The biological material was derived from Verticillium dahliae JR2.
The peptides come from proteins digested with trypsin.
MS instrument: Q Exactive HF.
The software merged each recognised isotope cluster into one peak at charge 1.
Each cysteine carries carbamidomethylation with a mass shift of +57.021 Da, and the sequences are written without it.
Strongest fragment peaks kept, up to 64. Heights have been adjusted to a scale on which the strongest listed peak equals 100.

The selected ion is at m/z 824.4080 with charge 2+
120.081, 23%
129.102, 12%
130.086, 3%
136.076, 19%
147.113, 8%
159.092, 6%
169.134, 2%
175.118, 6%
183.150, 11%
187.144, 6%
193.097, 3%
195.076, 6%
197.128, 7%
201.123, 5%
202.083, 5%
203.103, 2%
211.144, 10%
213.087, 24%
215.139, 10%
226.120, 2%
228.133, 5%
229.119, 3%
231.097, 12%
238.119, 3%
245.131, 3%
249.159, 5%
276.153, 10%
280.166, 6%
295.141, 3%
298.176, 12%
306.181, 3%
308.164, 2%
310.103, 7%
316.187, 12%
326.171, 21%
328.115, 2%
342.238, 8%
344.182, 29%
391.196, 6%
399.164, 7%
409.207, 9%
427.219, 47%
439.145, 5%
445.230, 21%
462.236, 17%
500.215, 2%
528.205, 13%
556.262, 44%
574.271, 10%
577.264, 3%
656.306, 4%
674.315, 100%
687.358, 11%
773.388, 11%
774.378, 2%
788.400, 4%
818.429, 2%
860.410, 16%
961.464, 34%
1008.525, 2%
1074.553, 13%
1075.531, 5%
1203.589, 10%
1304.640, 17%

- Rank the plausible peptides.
  (+42.01)-STITEITSVPDWEK
Posterior probability: 0.99

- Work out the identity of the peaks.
  147.113	y1
276.153	y2
462.236	y3
577.264	y4
674.315	y5
773.388	y6
860.410	y7
961.464	y8
1074.553	y9
1203.589	y10
1304.640	y11
231.097	b2
344.182	b3
445.230	b4
574.271	b5
687.358	b6
788.400	b7
129.102	y1-H2O
130.086	y1-NH3
656.306	y5-H2O
213.087	b2-H2O
326.171	b3-H2O
427.219	b4-H2O
556.262	b5-H2O
203.103	a2
316.187	a3
169.134	internal VP-CO
187.144	internal TI-CO
197.128	internal VP
215.139	internal TI
399.164	internal PDW
159.092	Imm-W